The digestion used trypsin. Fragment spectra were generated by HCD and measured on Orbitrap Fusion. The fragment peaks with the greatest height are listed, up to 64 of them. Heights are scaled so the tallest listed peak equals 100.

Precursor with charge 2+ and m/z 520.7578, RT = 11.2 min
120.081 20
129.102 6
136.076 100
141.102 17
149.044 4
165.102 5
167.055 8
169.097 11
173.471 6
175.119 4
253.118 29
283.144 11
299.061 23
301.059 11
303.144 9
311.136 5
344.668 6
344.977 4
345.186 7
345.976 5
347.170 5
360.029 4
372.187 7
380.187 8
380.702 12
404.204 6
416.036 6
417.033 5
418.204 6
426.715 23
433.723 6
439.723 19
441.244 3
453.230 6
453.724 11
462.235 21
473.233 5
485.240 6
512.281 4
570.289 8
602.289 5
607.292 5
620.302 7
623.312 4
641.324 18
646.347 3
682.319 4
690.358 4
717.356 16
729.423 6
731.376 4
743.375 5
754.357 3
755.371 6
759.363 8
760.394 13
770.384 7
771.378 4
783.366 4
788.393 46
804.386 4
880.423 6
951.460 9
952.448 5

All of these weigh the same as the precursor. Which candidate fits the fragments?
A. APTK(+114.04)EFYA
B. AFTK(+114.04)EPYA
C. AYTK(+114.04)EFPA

A; APTK(+114.04)EFYA.

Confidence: 0.90
Peak identities: 120.081 is immonium F; 136.076 is immonium Y; 141.102 is a2; 169.097 is b2; 253.118 is y2; 372.187 is int K(+114.04)E; 441.244 is int PTK(+114.04); 473.233 is int TK(+114.04)E; 485.240 is y7^2; 512.281 is b4; 570.289 is int PTK(+114.04)E; 620.302 is int TK(+114.04)EF; 623.312 is b5-H2O; 641.324 is b5; 682.319 is int K(+114.04)EFY; 717.356 is int PTK(+114.04)EF; 760.394 is a6; 770.384 is b6-H2O; 771.378 is y5; 788.393 is b6; 880.423 is int PTK(+114.04)EFY; 951.460 is b7; 952.448 is y7-NH3